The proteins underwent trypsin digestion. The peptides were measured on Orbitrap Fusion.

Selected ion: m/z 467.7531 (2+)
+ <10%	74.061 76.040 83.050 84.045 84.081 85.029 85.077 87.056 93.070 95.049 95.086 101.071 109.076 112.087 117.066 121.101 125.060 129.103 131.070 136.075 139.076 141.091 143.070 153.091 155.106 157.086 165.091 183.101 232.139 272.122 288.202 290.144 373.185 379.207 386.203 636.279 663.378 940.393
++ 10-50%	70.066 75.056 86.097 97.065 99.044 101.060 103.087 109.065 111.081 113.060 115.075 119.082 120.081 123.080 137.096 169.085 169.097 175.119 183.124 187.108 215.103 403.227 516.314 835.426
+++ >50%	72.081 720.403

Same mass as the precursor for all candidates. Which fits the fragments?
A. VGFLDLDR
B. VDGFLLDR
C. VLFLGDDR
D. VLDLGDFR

Chosen: B (VDGFLLDR).

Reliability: 99%
Annotated peaks:
72.081 → V immonium
86.097 → L/I immonium
112.087 → R-NH3 immonium
120.081 → F immonium
175.119 → y1
187.108 → a2
215.103 → b2
272.122 → b3
290.144 → y2
386.203 → y3-NH3
403.227 → y3
516.314 → y4
663.378 → y5
720.403 → y6
835.426 → y7